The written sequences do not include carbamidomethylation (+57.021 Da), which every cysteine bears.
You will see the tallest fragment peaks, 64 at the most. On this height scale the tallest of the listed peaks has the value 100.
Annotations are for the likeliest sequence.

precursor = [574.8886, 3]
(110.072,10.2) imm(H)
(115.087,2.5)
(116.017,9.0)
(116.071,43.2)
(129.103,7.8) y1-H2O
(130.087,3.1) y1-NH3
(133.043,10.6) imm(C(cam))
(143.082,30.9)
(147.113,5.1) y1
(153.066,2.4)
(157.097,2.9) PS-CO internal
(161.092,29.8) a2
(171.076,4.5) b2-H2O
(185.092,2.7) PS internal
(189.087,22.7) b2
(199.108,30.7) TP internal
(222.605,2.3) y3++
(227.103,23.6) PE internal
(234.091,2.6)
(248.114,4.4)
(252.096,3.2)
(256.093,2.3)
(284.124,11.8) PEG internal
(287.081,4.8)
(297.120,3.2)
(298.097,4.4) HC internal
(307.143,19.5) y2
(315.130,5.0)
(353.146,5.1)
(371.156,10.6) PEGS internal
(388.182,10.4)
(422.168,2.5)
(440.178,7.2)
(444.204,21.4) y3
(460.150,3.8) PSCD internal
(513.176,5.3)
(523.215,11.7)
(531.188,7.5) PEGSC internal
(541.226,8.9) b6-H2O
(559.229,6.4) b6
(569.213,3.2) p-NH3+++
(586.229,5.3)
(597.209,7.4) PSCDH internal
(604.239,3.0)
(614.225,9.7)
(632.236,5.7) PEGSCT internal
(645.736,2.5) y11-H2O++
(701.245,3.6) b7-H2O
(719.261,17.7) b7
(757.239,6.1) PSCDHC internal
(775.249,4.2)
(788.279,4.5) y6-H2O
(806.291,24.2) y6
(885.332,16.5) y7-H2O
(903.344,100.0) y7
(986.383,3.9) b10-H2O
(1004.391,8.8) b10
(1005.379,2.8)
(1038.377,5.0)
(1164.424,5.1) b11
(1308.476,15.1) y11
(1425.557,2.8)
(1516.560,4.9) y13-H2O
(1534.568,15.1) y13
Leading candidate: STPEGSCTPSCDHCK
Probability: 99%
Modified residues: only the fixed ones
Molecular formula: C65H103N21O28S3
Calculated mass: 1721.6444 Da
Precursor mass error: -0.2 ppm
Intensity explained: 72%
Backbone bonds with an ion: 11 of 14
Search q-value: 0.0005

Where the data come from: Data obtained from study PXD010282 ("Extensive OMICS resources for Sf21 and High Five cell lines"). Organisms in this study: Spodoptera frugiperda and Trichoplusia ni. Conditions of this sample: strain: Sf21; material: cells; extract: tryptic peptides, high pH reversed-phase prefractionated; method: MaxQuant Andromeda peak list, HCD FTMS. Proteolysis: trypsin. Where isotope peaks gave a fragment's charge, it was converted to its singly charged m/z.